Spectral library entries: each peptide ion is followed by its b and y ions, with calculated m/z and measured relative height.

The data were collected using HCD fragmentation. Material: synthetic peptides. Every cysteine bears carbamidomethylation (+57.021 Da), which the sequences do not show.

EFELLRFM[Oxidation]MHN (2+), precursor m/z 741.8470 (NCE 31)
1) 133.061	391 y(1)
2) 270.120	1000 y(2)
3) 277.118	348 b(2)
4) 401.160	304 y(3)
5) 406.161	435 b(3)
6) 519.245	130 b(4)
7) 539.270	130 y(8)++
8) 548.196	87 y(4)
9) 603.792	174 y(9)++
10) 675.820	565 b(10)++
11) 677.326	174 y(10)++
12) 695.264	130 y(5)
13) 788.430	261 b(6)
14) 935.499	174 b(7)
15) 964.449	174 y(7)
16) 1077.533	174 y(8)
17) 1082.534	304 b(8)
18) 1206.576	130 y(9)
19) 1213.574	565 b(9)

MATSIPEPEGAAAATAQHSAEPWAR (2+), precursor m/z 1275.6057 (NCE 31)
1) 175.119	141 y(1)
2) 203.085	192 b(2)
3) 246.156	51 y(2)
4) 304.133	141 b(3)
5) 391.165	205 b(4)
6) 432.235	13 y(3)
7) 504.249	90 b(5)
8) 529.288	603 y(4)
9) 658.331	77 y(5)
10) 729.368	90 y(6)
11) 797.890	26 y(16)++
12) 816.400	192 y(7)
13) 910.937	410 y(18)++
14) 911.425	1000 b(19)++
15) 953.459	205 y(8)
16) 956.439	13 b(9)
17) 1023.985	333 y(20)++
18) 1081.517	179 y(9)
19) 1152.554	115 y(10)
20) 1155.535	13 b(12)
21) 1253.602	128 y(11)
22) 1324.639	141 y(12)
23) 1395.676	141 y(13)
24) 1466.714	103 y(14)
25) 1537.751	26 y(15)
26) 1594.772	77 y(16)
27) 1820.867	141 y(18)

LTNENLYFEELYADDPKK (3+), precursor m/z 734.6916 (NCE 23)
1) 147.113	112 y(1)
2) 215.139	303 b(2)
3) 372.261	124 y(3)
4) 458.225	34 b(4)
5) 475.253	90 y(8)++
6) 487.287	90 y(4)
7) 539.774	34 y(9)++
8) 572.267	45 b(5)
9) 602.314	90 y(5)
10) 673.352	214 y(6)
11) 677.830	135 y(11)++
12) 685.352	90 b(6)
13) 759.362	169 y(12)++
14) 815.904	90 y(13)++
15) 836.415	259 y(7)
16) 848.415	45 b(7)
17) 872.925	214 y(14)++
18) 937.446	191 y(15)++
19) 949.499	101 y(8)
20) 994.468	1000 y(16)++
21) 995.483	461 b(8)
22) 1044.992	393 y(17)++
23) 1078.542	45 y(9)
24) 1253.568	56 b(10)
25) 1354.652	34 y(11)

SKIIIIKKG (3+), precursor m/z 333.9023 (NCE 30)
1) 204.134	1000 y(2)
2) 216.134	490 b(2)
3) 223.160	70 y(4)++
4) 279.702	60 y(5)++
5) 329.218	580 b(3)
6) 332.229	720 y(3)
7) 336.244	70 y(6)++
8) 392.786	60 y(7)++
9) 442.302	590 b(4)
10) 445.313	520 y(4)
11) 456.834	20 y(8)++
12) 555.386	80 b(5)
13) 558.397	430 y(5)
14) 671.481	130 y(6)
15) 784.565	10 y(7)

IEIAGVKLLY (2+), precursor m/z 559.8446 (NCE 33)
1) 182.081	210 y(1)
2) 243.134	1000 b(2)
3) 295.165	60 y(2)
4) 356.218	160 b(3)
5) 427.255	30 b(4)
6) 469.308	230 b(9)++
7) 484.277	10 b(5)
8) 536.344	140 y(4)
9) 635.413	30 y(5)
10) 692.434	190 y(6)
11) 711.440	70 b(7)
12) 763.471	240 y(7)
13) 824.524	170 b(8)
14) 876.555	200 y(8)
15) 937.608	50 b(9)
16) 1005.598	60 y(9)

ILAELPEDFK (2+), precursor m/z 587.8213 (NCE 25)
1) 227.175	360 b(2)
2) 294.181	30 y(2)
3) 298.213	80 b(3)
4) 427.255	110 b(4)
5) 474.737	20 y(8)++
6) 531.279	40 y(9)++
7) 540.339	30 b(5)
8) 635.304	290 y(5)
9) 748.388	140 y(6)
10) 877.430	160 y(7)
11) 948.467	1000 y(8)
12) 1061.551	120 y(9)

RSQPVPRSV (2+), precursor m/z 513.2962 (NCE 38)
1) 118.086	50 y(1)
2) 205.118	140 y(2)
3) 235.130	50 b(4)++
4) 244.140	90 b(2)
5) 284.664	30 b(5)++
6) 327.700	10 y(6)++
7) 333.190	10 b(6)++
8) 361.219	20 y(3)
9) 372.199	430 b(3)
10) 411.241	420 b(7)++
11) 454.757	180 b(8)++
12) 458.272	270 y(4)
13) 469.252	50 b(4)
14) 557.341	40 y(5)
15) 568.320	1000 b(5)
16) 654.393	550 y(6)
17) 665.373	70 b(6)
18) 782.452	120 y(7)
19) 869.484	350 y(8)

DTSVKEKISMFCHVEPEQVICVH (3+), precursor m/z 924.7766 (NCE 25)
1) 156.077	720 y(1)
2) 255.145	150 y(2)
3) 415.176	190 y(3)
4) 528.260	90 y(4)
5) 660.320	80 b(6)
6) 673.830	150 y(11)++
7) 782.368	380 b(13)++
8) 831.903	590 b(14)++
9) 896.424	1000 b(15)++
10) 901.499	60 b(8)
11) 936.416	110 y(15)++
12) 981.482	360 y(8)
13) 1009.471	90 b(17)++
14) 1057.005	70 y(17)++
15) 1073.501	100 b(18)++
16) 1110.525	240 y(9)
17) 1121.526	110 y(18)++
18) 1123.035	190 b(19)++
19) 1179.577	200 b(20)++
20) 1185.574	130 y(19)++
21) 1259.592	100 b(21)++
22) 1309.127	250 b(22)++

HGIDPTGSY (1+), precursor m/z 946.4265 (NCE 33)
1) 182.081	10 y(1)
2) 195.088	370 b(2)
3) 269.113	20 y(2)
4) 308.172	230 b(3)
5) 326.135	20 y(3)
6) 423.199	1000 b(4)
7) 427.182	20 y(4)
8) 520.251	20 b(5)
9) 524.235	270 y(5)
10) 621.299	40 b(6)
11) 639.262	70 y(6)
12) 678.321	40 b(7)
13) 765.353	70 b(8)